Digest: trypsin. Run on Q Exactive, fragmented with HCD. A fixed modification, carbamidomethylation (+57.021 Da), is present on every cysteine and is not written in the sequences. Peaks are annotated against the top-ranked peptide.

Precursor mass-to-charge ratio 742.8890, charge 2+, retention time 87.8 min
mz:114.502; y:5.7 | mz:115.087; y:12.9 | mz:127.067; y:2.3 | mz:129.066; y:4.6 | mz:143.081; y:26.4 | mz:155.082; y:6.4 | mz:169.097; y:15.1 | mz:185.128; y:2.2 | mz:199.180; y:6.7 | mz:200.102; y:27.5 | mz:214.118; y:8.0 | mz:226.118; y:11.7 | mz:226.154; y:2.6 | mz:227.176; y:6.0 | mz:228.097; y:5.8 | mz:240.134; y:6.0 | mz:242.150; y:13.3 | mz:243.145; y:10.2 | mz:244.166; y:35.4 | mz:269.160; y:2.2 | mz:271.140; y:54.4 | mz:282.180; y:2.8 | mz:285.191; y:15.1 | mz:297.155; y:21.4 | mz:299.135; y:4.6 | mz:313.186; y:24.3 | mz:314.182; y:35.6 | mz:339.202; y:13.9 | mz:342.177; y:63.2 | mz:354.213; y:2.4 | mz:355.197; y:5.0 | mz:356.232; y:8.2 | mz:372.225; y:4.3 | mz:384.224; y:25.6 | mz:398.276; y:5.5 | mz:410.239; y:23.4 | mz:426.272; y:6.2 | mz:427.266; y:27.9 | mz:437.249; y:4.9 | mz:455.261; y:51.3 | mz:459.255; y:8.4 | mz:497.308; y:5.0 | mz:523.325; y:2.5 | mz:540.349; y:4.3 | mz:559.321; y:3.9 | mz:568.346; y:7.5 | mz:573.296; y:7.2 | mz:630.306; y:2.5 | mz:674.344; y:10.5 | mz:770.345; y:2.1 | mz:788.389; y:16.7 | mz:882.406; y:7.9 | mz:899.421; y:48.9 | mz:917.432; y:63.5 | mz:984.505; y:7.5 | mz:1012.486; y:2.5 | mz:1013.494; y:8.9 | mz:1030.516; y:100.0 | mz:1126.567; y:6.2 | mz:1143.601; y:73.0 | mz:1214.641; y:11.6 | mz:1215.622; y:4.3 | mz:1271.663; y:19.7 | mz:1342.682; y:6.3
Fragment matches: 244.166 (y2 +PK), 372.225 (y3 +Q), 459.255 (y4 +S), 573.296 (y5 +N), 674.344 (y6 +T), 788.389 (y7 +N), 917.432 (y8 +T(+27.99)), 1030.516 (y9 +I), 1143.601 (y10 +L), 1214.641 (y11 +A), 1271.663 (y12 +G), 143.081 (b2 +AA), 214.118 (b3 +A), 271.140 (b4 +G), 342.177 (b5 +A), 455.261 (b6 +L), 568.346 (b7 +I), 226.154 (y2-H2O), 354.213 (y3-H2O), 355.197 (y3-NH3), 899.421 (y8-H2O), 1013.494 (y9-NH3), 1126.567 (y10-NH3), 437.249 (b6-H2O), 115.087 (a2), 243.145 (a4), 314.182 (a5), 427.266 (a6), 540.349 (a7), 129.066 (internal AG), 185.128 (internal AL), 199.180 (internal LI-CO), 200.102 (internal AAG), 226.118 (internal QP), 227.176 (internal LI), 242.150 (internal GAL), 313.186 (internal AGAL)
Leading candidate: AAAGALIT(+27.99)NTNSQPK [very likely]
Modifications: formylation on T8
Formula: C62H105N19O23
Share of listed intensity explained: 79%
Bonds covered: 12 of 14
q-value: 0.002
Precursor neutral mass: 1483.763 Da